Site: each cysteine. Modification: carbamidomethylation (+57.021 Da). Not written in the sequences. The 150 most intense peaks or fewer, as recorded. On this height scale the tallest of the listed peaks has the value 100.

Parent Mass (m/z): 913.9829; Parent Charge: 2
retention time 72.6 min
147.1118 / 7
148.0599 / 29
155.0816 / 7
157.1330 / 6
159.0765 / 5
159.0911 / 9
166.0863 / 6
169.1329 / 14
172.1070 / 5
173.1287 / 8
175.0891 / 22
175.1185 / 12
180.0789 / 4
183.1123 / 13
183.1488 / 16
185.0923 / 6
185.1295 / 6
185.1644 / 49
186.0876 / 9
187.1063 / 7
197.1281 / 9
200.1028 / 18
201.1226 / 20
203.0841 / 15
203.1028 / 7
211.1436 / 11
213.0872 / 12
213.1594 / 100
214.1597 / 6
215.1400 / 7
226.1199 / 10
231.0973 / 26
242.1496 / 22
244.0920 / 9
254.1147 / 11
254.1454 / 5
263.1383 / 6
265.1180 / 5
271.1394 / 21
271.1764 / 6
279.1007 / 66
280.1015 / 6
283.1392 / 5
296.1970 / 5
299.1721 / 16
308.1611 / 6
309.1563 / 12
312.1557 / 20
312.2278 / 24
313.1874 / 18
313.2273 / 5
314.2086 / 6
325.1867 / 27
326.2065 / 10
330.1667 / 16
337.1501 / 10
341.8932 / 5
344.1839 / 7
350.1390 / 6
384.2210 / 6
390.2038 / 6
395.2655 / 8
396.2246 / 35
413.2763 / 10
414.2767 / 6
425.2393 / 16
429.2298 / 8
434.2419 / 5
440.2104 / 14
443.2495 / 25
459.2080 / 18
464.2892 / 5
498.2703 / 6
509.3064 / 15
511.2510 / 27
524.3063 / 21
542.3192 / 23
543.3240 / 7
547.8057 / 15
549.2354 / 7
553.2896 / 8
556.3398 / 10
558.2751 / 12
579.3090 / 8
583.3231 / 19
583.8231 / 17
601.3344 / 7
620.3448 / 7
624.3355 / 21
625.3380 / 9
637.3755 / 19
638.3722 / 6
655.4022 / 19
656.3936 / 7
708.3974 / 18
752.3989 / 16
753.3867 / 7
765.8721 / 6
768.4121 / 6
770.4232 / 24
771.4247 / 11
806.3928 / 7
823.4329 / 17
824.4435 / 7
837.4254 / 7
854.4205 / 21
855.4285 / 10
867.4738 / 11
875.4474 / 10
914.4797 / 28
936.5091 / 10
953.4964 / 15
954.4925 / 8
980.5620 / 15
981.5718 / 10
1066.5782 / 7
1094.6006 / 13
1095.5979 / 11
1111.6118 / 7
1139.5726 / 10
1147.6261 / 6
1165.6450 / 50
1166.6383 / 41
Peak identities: y1 +E (148.0599); y2 +M (279.1007); y3 +A (350.1390); y5 +QA (549.2354); b2 +VI (213.1594); b3 +V (312.2278); b4 +T (413.2763); b5 +E (542.3192); b6 +I (655.4022); b7 +D (770.4232); b8 +P (867.4738); b9 +I (980.5620); b10 +N (1094.6006); b11 +A (1165.6450); b4-H2O (395.2655); b5-H2O (524.3063); b11-H2O (1147.6261); a2 (185.1644); int(QAA) (271.1394); int(IVT-H2O) (296.1970); int(INA) (299.1721); int(VTE-H2O) (312.1557); int(ALQ) (313.1874); int(IVT) (314.2086); int(PIN) (325.1867); int(VTE) (330.1667); int(TEI) (344.1839); int(ALQA) (384.2210); int(PINA) (396.2246); int(DPIN) (440.2104); int(IVTE) (443.2495); int(TEID) (459.2080); int(PINAL) (509.3064); y2 isotope (280.1015); b4 isotope (414.2767); b5 isotope (543.3240); b7 isotope (771.4247); b9 isotope (981.5718); b10 isotope (1095.5979); b11 isotope (1166.6383)
Putative IDs: {"VIVTEIDPINALQAAME": "50%", "VLVTEIDPINALQAAME": "50%"}
Measured neutral mass: 1825.951 Da

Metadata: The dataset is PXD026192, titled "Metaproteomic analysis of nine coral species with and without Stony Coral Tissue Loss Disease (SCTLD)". Conditions of this sample: organism: Meandrina meandrites; material: coral nubbin (tissue with skeleton). Protease for the digest: trypsin. Spectra were acquired on Orbitrap Fusion Lumos.